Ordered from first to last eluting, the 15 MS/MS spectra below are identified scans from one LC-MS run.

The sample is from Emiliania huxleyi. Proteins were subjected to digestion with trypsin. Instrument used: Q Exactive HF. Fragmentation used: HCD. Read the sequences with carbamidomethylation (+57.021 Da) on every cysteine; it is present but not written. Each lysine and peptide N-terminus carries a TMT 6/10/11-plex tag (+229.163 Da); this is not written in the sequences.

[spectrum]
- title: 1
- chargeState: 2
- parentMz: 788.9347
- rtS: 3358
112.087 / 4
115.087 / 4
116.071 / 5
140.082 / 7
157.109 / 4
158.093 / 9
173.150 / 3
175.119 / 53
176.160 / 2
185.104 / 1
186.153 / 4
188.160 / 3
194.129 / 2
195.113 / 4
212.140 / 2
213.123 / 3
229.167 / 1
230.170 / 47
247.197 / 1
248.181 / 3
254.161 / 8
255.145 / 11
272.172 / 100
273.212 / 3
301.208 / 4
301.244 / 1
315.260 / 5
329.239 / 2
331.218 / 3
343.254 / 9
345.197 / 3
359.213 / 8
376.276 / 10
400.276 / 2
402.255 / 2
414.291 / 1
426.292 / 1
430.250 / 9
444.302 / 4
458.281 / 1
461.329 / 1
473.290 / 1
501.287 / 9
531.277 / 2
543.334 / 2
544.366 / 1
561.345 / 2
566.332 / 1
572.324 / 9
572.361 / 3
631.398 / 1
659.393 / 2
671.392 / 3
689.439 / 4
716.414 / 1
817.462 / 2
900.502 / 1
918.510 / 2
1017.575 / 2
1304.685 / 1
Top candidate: LTQSGTTVTADPR with an M+1 precursor
Estimated confidence: near certain, 99%
Lower-ranked matches: n/a
Share of listed intensity explained: 68%; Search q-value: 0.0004; From protein: Uncharacterized protein (EMIHUDRAFT_200144, R1FV97); Location: 25-37; Organism: Emiliania huxleyi
Peak identities: 175.12 is y(1) +R; 272.17 is y(2) +P; 343.25 is b(1) +L; 444.30 is b(2) +T; 572.36 is b(3) +Q; 659.39 is b(4) +S; 716.41 is b(5) +G; 817.46 is b(6) +T; 918.51 is b(7) +T; 1017.58 is b(8) +V; 1304.69 is b(11) +TAD; 157.11 is y(1)-18; 158.09 is y(1)-17; 254.16 is y(2)-18; 255.15 is y(2)-17; 426.29 is b(2)-18; 900.50 is b(7)-18; 315.26 is a(1); 544.37 is a(3); 631.40 is a(4); 112.09 is imm. R-17; 230.17 is cleaved tag

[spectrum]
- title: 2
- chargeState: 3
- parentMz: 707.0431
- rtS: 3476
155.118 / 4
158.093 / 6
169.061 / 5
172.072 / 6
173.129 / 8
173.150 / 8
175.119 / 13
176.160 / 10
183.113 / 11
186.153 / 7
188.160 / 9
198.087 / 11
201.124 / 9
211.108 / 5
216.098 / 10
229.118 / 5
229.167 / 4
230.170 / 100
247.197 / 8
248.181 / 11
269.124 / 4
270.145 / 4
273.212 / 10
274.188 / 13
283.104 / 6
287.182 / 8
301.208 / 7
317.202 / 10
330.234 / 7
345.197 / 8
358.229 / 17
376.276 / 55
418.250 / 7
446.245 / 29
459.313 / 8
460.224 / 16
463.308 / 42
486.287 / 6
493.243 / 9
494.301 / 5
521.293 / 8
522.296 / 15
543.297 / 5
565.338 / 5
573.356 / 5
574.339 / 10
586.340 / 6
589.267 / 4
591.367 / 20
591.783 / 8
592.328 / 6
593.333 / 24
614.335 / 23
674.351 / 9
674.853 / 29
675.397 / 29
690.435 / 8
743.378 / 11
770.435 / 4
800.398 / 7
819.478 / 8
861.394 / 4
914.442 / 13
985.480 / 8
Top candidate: SEPAEGNANTVEVQSK with an M+1 precursor
Estimated confidence: near certain, 99%
Lower-ranked matches: n/a
Share of listed intensity explained: 48%; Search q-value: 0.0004; From protein: Cyclic nucleotide-binding domain-containing protein (EMIHUDRAFT_450168, R1EKF4); Location: 260-275; Organism: Emiliania huxleyi
Peak identities: 376.28 is y(1) +K; 463.31 is y(2) +S; 591.37 is y(3) +Q; 690.44 is y(4) +V; 819.48 is y(5) +E; 317.20 is b(1) +S; 446.25 is b(2) +E; 543.30 is b(3) +P; 614.34 is b(4) +A; 743.38 is b(5) +E; 800.40 is b(6) +G; 914.44 is b(7) +N; 985.48 is b(8) +A; 573.36 is y(3)-18; 574.34 is y(3)-17; 287.18 is y(3)-18(2+); 418.25 is a(2); 586.34 is a(4); 230.17 is cleaved tag

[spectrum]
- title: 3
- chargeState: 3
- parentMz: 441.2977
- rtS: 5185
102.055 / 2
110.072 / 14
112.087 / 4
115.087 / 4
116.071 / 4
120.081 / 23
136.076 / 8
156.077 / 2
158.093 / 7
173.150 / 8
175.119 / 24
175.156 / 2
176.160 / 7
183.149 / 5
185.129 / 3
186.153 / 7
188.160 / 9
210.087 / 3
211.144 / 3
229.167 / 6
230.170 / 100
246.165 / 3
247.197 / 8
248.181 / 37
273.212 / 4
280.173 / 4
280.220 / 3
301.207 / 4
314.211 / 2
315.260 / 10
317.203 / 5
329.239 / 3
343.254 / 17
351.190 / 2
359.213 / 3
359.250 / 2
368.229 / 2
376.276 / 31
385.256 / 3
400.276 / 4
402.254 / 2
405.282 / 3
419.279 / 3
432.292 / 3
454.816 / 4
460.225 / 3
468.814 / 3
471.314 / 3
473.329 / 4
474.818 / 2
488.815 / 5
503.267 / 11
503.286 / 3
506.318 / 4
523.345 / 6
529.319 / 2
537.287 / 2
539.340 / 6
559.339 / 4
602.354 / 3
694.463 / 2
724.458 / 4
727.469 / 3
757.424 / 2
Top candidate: LQRPLVPIR with an M+1 precursor
Estimated confidence: near certain, 99%
Lower-ranked matches: n/a
Share of listed intensity explained: 38%; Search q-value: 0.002
Peak identities: 175.12 is y(1) +R; 385.26 is y(3) +PI; 694.46 is y(6) +PLV; 343.25 is b(1) +L; 471.31 is b(2) +Q; 314.21 is b(3)(2+) +R; 419.28 is b(5)(2+) +PL; 468.81 is b(6)(2+) +V; 158.09 is y(1)-17; 368.23 is y(3)-17; 315.26 is a(1); 112.09 is imm. R-17; 230.17 is cleaved tag

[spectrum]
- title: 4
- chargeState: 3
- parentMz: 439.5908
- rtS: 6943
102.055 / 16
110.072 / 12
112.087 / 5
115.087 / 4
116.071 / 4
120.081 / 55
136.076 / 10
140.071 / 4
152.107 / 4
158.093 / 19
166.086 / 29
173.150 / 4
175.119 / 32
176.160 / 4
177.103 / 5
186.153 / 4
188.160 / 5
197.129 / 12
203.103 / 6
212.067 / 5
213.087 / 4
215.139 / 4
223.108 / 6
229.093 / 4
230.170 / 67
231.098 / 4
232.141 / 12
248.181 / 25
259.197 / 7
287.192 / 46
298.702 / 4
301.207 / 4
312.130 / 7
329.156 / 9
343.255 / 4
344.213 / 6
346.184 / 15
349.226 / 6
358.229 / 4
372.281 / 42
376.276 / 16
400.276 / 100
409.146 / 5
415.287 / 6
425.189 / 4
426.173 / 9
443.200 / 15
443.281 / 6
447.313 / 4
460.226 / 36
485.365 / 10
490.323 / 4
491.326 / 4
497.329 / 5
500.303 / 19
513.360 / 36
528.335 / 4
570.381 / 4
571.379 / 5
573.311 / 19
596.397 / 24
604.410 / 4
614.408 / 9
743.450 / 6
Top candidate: GLLTELNNGR with an M+1 precursor
Estimated confidence: near certain, 99%
Lower-ranked matches: n/a
Share of listed intensity explained: 64%; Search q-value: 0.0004; From protein: Light harvesting protein (Lhcf18, R1CV07); Location: 193-202; Organism: Emiliania huxleyi
Peak identities: 175.12 is y(1) +R; 232.14 is y(2) +G; 346.18 is y(3) +N; 460.23 is y(4) +N; 573.31 is y(5) +L; 287.19 is b(1) +G; 400.28 is b(2) +L; 513.36 is b(3) +L; 614.41 is b(4) +T; 743.45 is b(5) +E; 158.09 is y(1)-17; 329.16 is y(3)-17; 443.20 is y(4)-17; 596.40 is b(4)-18; 259.20 is a(1); 372.28 is a(2); 485.37 is a(3); 197.13 is internal-LT-18; 203.10 is internal-TE-28; 213.09 is internal-TE-18; 215.14 is internal-LT; 229.09 is internal-NN; 231.10 is internal-TE; 102.06 is imm. E; 112.09 is imm. R-17; 230.17 is cleaved tag

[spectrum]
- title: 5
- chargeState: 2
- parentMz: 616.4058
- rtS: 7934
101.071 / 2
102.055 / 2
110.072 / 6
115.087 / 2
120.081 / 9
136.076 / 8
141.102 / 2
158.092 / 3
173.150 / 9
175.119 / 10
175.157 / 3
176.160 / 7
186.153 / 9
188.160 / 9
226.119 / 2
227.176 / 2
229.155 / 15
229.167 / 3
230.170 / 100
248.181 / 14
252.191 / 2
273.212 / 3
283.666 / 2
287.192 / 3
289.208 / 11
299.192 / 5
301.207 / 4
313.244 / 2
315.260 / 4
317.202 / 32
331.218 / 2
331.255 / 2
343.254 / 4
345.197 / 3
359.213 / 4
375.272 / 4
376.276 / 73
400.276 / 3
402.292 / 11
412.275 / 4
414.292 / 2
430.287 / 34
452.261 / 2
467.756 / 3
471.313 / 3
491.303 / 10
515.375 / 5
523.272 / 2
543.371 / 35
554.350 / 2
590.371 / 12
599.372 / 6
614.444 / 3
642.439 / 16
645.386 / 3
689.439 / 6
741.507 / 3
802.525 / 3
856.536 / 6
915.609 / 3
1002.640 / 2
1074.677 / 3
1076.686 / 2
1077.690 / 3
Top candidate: SLLVVDK
Estimated confidence: near certain, 99%
Lower-ranked matches: n/a
Share of listed intensity explained: 66%; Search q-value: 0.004
Peak identities: 376.28 is y(1) +K; 491.30 is y(2) +D; 590.37 is y(3) +V; 689.44 is y(4) +V; 802.53 is y(5) +L; 915.61 is y(6) +L; 317.20 is b(1) +S; 430.29 is b(2) +L; 543.37 is b(3) +L; 642.44 is b(4) +V; 741.51 is b(5) +V; 856.54 is b(6) +D; 412.28 is b(2)-18; 289.21 is a(1); 402.29 is a(2); 515.38 is a(3); 614.44 is a(4); 227.18 is internal-LL; 230.17 is cleaved tag

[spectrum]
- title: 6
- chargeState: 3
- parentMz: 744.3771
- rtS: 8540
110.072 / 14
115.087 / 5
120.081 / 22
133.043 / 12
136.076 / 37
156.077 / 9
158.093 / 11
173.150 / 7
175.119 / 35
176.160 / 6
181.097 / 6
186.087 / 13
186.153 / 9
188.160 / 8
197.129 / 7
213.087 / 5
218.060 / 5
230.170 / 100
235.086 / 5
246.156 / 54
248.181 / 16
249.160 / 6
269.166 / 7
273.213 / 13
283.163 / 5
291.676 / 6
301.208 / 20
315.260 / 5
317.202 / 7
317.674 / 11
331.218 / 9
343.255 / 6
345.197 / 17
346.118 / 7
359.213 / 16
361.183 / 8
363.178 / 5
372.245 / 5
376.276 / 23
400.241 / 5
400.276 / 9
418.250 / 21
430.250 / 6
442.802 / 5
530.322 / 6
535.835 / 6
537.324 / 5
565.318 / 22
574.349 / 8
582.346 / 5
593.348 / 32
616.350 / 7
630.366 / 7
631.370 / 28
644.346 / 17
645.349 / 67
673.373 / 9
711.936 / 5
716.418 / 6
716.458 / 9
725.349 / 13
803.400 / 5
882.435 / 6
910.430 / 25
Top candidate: STFCGQILYQTNQVDAR with an M+1 precursor
Estimated confidence: near certain, 99%
Lower-ranked matches: n/a
Share of listed intensity explained: 45%; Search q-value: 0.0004
Peak identities: 175.12 is y(1) +R; 246.16 is y(2) +A; 361.18 is y(3) +D; 181.10 is y(3)(2+); 803.40 is y(7); 317.20 is b(1) +S; 418.25 is b(2) +T; 565.32 is b(3) +F; 725.35 is b(4) +C; 910.43 is b(6) +GQ; 158.09 is y(1)-17; 400.24 is b(2)-18; 537.32 is a(3); 882.44 is a(6); 346.12 is internal-CGQ; 120.08 is imm. F; 133.04 is imm. C(cam); 136.08 is imm. Y; 230.17 is cleaved tag

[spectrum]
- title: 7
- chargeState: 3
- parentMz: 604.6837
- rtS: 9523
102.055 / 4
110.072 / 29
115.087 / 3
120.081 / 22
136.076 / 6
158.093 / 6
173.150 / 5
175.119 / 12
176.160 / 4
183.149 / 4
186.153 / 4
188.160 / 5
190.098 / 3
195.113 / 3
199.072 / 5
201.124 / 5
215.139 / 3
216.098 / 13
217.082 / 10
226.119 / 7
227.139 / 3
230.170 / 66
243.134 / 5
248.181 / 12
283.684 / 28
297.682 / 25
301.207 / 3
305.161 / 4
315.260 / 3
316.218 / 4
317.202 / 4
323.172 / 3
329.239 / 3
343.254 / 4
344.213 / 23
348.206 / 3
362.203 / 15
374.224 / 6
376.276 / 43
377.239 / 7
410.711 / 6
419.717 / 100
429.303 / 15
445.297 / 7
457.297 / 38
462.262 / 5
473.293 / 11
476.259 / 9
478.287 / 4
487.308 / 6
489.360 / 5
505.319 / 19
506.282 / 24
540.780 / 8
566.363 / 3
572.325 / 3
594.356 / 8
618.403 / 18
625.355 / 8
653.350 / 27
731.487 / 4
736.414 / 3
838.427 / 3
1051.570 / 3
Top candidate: NLHEDLEILEK with an M+1 precursor
Estimated confidence: near certain, 99%
Lower-ranked matches: n/a
Share of listed intensity explained: 60%; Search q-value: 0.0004; From protein: Uncharacterized protein (EMIHUDRAFT_234356, R1EQX7); Location: 11-21; Organism: Emiliania huxleyi
Peak identities: 376.28 is y(1) +K; 505.32 is y(2) +E; 618.40 is y(3) +L; 731.49 is y(4) +I; 487.31 is y(6)(2+) +LE; 344.21 is b(1) +N; 457.30 is b(2) +L; 594.36 is b(3) +H; 297.68 is b(3)(2+); 362.20 is b(4)(2+) +E; 838.43 is b(5) +D; 419.72 is b(5)(2+); 476.26 is b(6)(2+) +L; 540.78 is b(7)(2+) +E; 410.71 is b(5)-18(2+); 316.22 is a(1); 429.30 is a(2); 566.36 is a(3); 215.14 is internal-LE-28; 243.13 is internal-LE; 102.06 is imm. E; 110.07 is imm. H; 230.17 is cleaved tag

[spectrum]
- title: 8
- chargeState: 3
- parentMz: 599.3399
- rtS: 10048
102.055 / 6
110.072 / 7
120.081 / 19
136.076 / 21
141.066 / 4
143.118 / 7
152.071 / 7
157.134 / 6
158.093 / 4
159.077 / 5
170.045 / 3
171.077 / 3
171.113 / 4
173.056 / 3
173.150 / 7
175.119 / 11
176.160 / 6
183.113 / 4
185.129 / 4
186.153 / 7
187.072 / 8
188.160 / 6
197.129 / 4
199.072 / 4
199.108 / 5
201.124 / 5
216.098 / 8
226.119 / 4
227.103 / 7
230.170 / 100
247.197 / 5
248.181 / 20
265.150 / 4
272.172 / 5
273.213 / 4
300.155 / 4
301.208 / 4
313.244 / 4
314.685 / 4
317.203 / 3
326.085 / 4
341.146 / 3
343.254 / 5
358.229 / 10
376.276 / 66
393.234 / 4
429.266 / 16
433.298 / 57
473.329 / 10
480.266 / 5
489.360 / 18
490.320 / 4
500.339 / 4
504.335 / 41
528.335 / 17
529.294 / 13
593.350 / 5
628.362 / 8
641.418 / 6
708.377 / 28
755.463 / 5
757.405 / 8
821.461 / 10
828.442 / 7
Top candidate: YSLDLADGGGLAGK with an M+1 precursor
Estimated confidence: near certain, 99%
Lower-ranked matches: n/a
Share of listed intensity explained: 49%; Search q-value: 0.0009
Peak identities: 376.28 is y(1) +K; 433.30 is y(2) +G; 504.34 is y(3) +A; 393.23 is b(1) +Y; 480.27 is b(2) +S; 593.35 is b(3) +L; 708.38 is b(4) +D; 821.46 is b(5) +L; 300.16 is internal-DLA; 136.08 is imm. Y; 230.17 is cleaved tag

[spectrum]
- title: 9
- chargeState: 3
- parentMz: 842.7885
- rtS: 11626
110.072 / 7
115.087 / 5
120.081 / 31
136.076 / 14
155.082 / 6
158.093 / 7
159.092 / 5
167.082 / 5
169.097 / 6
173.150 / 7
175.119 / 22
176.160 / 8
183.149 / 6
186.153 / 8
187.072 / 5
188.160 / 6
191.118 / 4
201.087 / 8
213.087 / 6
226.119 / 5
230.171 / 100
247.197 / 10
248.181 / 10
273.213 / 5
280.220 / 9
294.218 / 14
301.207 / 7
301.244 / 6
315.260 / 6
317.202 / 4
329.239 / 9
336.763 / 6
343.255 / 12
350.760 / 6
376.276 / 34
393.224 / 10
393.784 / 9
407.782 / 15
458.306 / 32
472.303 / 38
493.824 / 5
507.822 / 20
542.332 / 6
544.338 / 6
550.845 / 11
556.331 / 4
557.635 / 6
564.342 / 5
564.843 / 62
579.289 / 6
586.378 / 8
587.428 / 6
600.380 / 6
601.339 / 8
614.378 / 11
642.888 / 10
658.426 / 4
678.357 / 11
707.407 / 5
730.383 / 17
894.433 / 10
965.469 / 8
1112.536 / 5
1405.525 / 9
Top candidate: KINEANVGEFASEVGEAFR with an M+1 precursor
Estimated confidence: near certain, 99%
Lower-ranked matches: n/a
Share of listed intensity explained: 53%; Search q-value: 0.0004; From protein: ShKT domain-containing protein (EMIHUDRAFT_242726, R1DYN2); Location: 136-154; Organism: Emiliania huxleyi
Peak identities: 175.12 is y(1) +R; 393.22 is y(3) +AF; 579.29 is y(5) +GE; 678.36 is y(6) +V; 894.43 is y(8) +SE; 965.47 is y(9) +A; 1112.54 is y(10) +F; 587.43 is b(1) +K; 294.22 is b(1)(2+); 350.76 is b(2)(2+) +I; 407.78 is b(3)(2+) +N; 472.30 is b(4)(2+) +E; 507.82 is b(5)(2+) +A; 564.84 is b(6)(2+) +N; 614.38 is b(7)(2+) +V; 642.89 is b(8)(2+) +G; 707.41 is b(9)(2+) +E; 158.09 is y(1)-17; 556.33 is b(6)-17(2+); 120.08 is imm. F; 230.17 is cleaved tag

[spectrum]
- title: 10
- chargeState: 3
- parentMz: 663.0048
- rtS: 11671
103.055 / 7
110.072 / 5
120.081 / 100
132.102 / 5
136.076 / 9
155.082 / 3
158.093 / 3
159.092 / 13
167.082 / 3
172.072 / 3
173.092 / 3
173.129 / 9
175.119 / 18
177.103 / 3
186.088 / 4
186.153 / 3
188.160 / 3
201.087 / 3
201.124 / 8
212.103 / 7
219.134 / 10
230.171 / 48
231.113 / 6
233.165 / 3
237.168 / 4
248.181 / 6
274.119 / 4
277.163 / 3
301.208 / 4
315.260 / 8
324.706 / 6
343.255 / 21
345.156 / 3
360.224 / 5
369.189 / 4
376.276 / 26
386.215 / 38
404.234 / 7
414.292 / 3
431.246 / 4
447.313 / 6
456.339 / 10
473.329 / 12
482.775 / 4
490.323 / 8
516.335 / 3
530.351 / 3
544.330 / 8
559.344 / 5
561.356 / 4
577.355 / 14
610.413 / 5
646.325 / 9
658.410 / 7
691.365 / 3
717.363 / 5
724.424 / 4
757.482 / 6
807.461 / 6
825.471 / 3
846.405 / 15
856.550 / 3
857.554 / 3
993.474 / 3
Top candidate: LFSFTAANGFAEDPNR with an M+1 precursor
Estimated confidence: very likely, 85%
Lower-ranked matches: n/a
Share of listed intensity explained: 53%; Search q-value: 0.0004
Peak identities: 175.12 is y(1) +R; 386.22 is y(3) +PN; 343.26 is b(1) +L; 490.32 is b(2) +F; 577.36 is b(3) +S; 724.42 is b(4) +F; 825.47 is b(5) +T; 158.09 is y(1)-17; 369.19 is y(3)-17; 559.34 is b(3)-18; 807.46 is b(5)-18; 315.26 is a(1); 155.08 is internal-TA-18; 172.07 is internal-NG; 173.09 is internal-TA; 186.09 is internal-AN; 201.09 is internal-AE; 212.10 is internal-PN; 120.08 is imm. F; 230.17 is cleaved tag

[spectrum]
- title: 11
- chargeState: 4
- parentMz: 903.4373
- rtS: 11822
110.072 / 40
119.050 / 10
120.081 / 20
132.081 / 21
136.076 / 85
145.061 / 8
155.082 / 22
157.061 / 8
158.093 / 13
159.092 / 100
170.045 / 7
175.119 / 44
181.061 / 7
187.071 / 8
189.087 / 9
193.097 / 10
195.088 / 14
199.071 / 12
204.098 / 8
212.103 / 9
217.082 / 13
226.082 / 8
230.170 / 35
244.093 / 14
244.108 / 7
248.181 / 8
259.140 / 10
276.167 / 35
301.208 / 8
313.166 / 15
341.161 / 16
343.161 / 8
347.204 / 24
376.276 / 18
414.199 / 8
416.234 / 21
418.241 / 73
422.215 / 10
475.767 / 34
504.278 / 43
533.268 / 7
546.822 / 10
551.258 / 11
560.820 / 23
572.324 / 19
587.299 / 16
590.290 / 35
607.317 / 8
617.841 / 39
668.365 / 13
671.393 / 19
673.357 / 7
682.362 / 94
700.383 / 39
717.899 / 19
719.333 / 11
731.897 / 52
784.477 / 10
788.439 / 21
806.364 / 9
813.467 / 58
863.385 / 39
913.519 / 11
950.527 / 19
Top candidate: ADNGLIHGLNEVIYPGWSESSGGYGSEGDAATR with an M+2 precursor
Estimated confidence: near certain, 99%
Lower-ranked matches: n/a
Share of listed intensity explained: 82%; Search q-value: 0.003
Peak identities: 175.12 is y(1) +R; 276.17 is y(2) +T; 347.20 is y(3) +A; 418.24 is y(4) +A; 533.27 is y(5) +D; 590.29 is y(6) +G; 719.33 is y(7) +E; 806.36 is y(8) +S; 863.39 is y(9) +G; 301.21 is b(1) +A; 416.23 is b(2) +D; 587.30 is b(4) +NG; 700.38 is b(5) +L; 813.47 is b(6) +I; 950.53 is b(7) +H; 475.77 is b(7)(2+); 504.28 is b(8)(2+) +G; 560.82 is b(9)(2+) +L; 617.84 is b(10)(2+) +N; 682.36 is b(11)(2+) +E; 731.90 is b(12)(2+) +V; 788.44 is b(13)(2+) +I; 158.09 is y(1)-17; 259.14 is y(2)-17; 673.36 is b(11)-18(2+); 145.06 is internal-SG; 155.08 is internal-PG; 187.07 is internal-EG; 189.09 is internal-SE-28; 195.09 is internal-HG; 199.07 is internal-SE-18; 217.08 is internal-SE; 226.08 is internal-NE-18; 244.09 is internal-NE; 244.11 is internal-GW; 341.16 is internal-PGW; 343.16 is internal-NEV; 414.20 is internal-GLNE; 422.22 is internal-HGLN; 110.07 is imm. H; 136.08 is imm. Y; 159.09 is imm. W; 230.17 is cleaved tag

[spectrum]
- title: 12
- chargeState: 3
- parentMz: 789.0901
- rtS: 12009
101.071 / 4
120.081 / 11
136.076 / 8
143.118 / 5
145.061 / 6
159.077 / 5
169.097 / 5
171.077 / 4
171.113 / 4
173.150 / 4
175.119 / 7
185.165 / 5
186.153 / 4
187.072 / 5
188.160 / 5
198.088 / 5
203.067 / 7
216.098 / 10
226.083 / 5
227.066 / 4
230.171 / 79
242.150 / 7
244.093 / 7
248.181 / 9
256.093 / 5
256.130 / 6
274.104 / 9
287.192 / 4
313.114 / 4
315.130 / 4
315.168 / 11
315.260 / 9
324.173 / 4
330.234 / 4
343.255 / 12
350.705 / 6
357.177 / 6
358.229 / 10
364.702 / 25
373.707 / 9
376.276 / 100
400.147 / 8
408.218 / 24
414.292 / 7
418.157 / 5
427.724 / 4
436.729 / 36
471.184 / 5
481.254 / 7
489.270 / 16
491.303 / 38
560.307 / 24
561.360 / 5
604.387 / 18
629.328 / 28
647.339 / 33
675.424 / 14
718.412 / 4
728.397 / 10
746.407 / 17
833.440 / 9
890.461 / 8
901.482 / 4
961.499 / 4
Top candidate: GAMASVSGASDAVLQDALDK with an M+1 precursor
Estimated confidence: near certain, 99%
Lower-ranked matches: n/a
Share of listed intensity explained: 68%; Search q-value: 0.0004
Peak identities: 376.28 is y(1) +K; 491.30 is y(2) +D; 604.39 is y(3) +L; 675.42 is y(4) +A; 287.19 is b(1) +G; 358.23 is b(2) +A; 489.27 is b(3) +M; 560.31 is b(4) +A; 647.34 is b(5) +S; 746.41 is b(6) +V; 833.44 is b(7) +S; 890.46 is b(8) +G; 961.50 is b(9) +A; 901.48 is y(6)-17; 629.33 is b(5)-18; 728.40 is b(6)-18; 330.23 is a(2); 718.41 is a(6); 143.12 is internal-AV-28; 145.06 is internal-SG; 159.08 is internal-AS; 171.11 is internal-AV; 187.07 is internal-DA; 198.09 is internal-SGA-18; 203.07 is internal-SD; 216.10 is internal-SGA; 242.15 is internal-LQ; 244.09 is internal-QD; 256.09 is internal-ASD-18; 274.10 is internal-ASD; 315.13 is internal-QDA; 315.17 is internal-VSGA; 357.18 is internal-LQD; 101.07 is imm. Q; 230.17 is cleaved tag

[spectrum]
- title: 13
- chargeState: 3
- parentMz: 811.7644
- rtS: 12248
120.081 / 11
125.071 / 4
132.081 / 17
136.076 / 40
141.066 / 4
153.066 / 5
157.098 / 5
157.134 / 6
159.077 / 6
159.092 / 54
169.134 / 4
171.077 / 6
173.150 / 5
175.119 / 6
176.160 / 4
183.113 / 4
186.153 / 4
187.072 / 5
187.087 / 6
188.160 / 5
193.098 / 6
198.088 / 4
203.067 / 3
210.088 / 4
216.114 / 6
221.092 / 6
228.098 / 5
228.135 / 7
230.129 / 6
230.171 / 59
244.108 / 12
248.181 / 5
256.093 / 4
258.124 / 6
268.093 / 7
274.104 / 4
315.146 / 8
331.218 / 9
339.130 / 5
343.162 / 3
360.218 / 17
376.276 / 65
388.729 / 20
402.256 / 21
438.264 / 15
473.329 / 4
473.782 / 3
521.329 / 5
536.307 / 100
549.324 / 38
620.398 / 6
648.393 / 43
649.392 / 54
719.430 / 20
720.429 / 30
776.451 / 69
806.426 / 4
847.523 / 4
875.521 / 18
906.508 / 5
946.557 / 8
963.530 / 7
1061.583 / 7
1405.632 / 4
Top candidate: TAFVAGVADSTGYGWAICK with an M+1 precursor
Estimated confidence: near certain, 99%
Lower-ranked matches: n/a
Share of listed intensity explained: 82%; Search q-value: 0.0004; From protein: Enoyl-ACP reductase (EMIHUDRAFT_462385, R1DPI9); Location: 53-71; Organism: Emiliania huxleyi
Peak identities: 376.28 is y(1) +K; 536.31 is y(2) +C; 649.39 is y(3) +I; 720.43 is y(4) +A; 906.51 is y(5) +W; 963.53 is y(6) +G; 331.22 is b(1) +T; 402.26 is b(2) +A; 549.32 is b(3) +F; 648.39 is b(4) +V; 719.43 is b(5) +A; 776.45 is b(6) +G; 875.52 is b(7) +V; 946.56 is b(8) +A; 1061.58 is b(9) +D; 521.33 is a(3); 620.40 is a(4); 847.52 is a(7); 141.07 is internal-TG-18; 157.10 is internal-GV; 159.08 is internal-TG; 187.07 is internal-AD; 193.10 is internal-GY-28; 203.07 is internal-DS; 216.11 is internal-GW-28; 221.09 is internal-GY; 228.14 is internal-VAG; 230.13 is internal-WA-28; 244.11 is internal-GW; 256.09 is internal-ADS-18; 258.12 is internal-WA; 274.10 is internal-ADS; 315.15 is internal-GWA; 343.16 is internal-GVAD; 120.08 is imm. F; 136.08 is imm. Y; 159.09 is imm. W; 230.17 is cleaved tag

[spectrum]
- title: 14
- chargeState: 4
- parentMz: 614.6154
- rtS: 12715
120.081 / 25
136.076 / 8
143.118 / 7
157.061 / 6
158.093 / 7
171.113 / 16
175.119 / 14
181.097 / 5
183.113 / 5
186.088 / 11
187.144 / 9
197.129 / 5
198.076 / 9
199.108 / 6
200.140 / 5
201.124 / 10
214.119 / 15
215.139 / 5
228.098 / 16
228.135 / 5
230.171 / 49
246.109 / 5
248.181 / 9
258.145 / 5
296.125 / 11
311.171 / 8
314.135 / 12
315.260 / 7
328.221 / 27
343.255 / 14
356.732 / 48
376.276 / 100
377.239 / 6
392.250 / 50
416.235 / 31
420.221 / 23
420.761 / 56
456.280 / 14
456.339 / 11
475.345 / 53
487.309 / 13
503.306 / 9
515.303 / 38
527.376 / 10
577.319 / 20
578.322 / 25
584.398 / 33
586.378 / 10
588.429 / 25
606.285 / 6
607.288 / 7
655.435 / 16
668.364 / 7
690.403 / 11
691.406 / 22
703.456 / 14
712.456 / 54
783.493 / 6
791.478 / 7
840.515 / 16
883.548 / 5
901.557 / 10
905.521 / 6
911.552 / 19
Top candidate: ILAGAGAGALSSAVANPTDLVK with an M+1 precursor
Estimated confidence: near certain, 99%
Lower-ranked matches: n/a
Share of listed intensity explained: 45%; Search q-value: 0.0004; From protein: Mitochondrial carrier protein (EMIHUDRAFT_455448, R1DIZ9); Location: 111-132; Organism: Emiliania huxleyi
Peak identities: 376.28 is y(1) +K; 475.35 is y(2) +V; 588.43 is y(3) +L; 703.46 is y(4) +D; 901.56 is y(6) +PT; 343.26 is b(1) +I; 456.34 is b(2) +L; 527.38 is b(3) +A; 584.40 is b(4) +G; 655.44 is b(5) +A; 712.46 is b(6) +G; 783.49 is b(7) +A; 840.52 is b(8) +G; 911.55 is b(9) +A; 883.55 is y(6)-18; 315.26 is a(1); 186.09 is internal-GAG; 228.10 is internal-SSA-18; 246.11 is internal-SSA; 258.15 is internal-SAV; 296.13 is internal-PTD-18; 314.14 is internal-PTD; 230.17 is cleaved tag

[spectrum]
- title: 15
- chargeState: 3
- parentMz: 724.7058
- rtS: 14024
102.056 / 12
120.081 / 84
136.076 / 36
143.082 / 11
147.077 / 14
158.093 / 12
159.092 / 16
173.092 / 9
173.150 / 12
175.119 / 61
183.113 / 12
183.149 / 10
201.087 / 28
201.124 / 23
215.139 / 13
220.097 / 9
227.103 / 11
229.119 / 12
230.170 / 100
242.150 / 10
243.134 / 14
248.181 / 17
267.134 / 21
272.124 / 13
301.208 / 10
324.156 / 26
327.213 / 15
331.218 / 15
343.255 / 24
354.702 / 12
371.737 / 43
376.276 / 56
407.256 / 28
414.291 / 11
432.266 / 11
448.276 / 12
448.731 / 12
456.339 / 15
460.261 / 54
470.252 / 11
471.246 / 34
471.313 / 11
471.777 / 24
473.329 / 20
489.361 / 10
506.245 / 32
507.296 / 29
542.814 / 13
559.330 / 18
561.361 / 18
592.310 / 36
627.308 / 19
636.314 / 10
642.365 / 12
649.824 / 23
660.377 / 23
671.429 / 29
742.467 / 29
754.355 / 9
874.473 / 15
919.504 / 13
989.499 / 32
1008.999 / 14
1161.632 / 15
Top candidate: TEVTVDDIEAVITSCLR plus a sodium ion in place of a proton (+21.982 Da), site not determined
Estimated confidence: very likely, 90%
Lower-ranked matches: n/a
From protein: Mg-protoporphyrin IX chelatase (chlI, Q4G388); Location: 309-325; Organism: Emiliania huxleyi
Peak identities: 175.12 is y(1) +R; 636.31 is y(5); 919.50 is y(8) +AVI; 592.31 is y(10)(2+) +IE[Cation:Na]; 649.82 is y(11)(2+) +D; 331.22 is b(1) +T; 460.26 is b(2) +E; 559.33 is b(3) +V; 660.38 is b(4) +T; 874.47 is b(6) +VD; 989.50 is b(7) +D; 158.09 is y(1)-17; 642.37 is b(4)-18; 432.27 is a(2); 102.06 is imm. E; 230.17 is cleaved tag